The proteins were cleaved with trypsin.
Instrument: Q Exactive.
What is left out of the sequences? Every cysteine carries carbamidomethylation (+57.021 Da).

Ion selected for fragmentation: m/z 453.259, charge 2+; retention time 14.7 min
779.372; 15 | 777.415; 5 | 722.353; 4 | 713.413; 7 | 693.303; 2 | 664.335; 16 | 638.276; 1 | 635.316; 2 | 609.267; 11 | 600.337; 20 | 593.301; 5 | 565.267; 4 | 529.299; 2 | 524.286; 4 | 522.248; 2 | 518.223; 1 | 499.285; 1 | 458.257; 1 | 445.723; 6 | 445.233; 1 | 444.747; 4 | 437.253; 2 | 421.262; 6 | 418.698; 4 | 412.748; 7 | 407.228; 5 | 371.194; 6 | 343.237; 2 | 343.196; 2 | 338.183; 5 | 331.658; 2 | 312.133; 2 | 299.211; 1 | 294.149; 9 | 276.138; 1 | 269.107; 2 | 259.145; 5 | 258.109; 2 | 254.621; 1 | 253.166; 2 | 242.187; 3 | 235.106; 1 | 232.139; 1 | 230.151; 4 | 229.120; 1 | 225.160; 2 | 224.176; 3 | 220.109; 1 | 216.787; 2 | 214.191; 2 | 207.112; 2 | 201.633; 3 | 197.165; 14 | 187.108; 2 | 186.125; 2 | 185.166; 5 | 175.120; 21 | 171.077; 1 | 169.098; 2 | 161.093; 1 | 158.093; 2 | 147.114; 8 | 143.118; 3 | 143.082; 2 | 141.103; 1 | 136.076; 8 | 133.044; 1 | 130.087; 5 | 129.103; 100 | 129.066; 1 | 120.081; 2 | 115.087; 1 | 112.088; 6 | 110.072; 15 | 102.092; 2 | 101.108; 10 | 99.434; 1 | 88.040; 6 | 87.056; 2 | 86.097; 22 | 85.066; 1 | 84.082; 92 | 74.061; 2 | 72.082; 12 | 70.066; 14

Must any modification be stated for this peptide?
Yes. What should be reported: oxidation on M7.

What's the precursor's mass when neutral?
904.503 Da, obtained as 2 × (m/z − 1.00728).

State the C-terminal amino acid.
K, lysine.

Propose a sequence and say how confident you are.
KIAADLM[+15.9949]K
Reliability: firm, 99%

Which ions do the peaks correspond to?
y1-H2O 129.103, K-NH3 immonium 84.082, L/I immonium 86.097, y6-CH4SO 600.337, y6 664.335, a1 101.108, y2 294.149, y1 147.114, D immonium 88.040, prec-CH4SO++ 421.262, y3 407.228, y5 593.301, y7 777.415, y1-NH3 130.087, prec-NH3++ 444.747, y2-CH4SO 230.151, b2 242.187, b2-H2O 224.176, b2-NH3 225.160, y5-CH4SO 529.299, a2 214.191, y3-CH4SO 343.237, b5 499.285, y2-H2O 276.138
Probably co-isolated: KGISDMTR (2+, m/z 454.24): y1 175.120, b2 186.125, b3 299.211, y5 609.267, y6 722.353, y7 779.372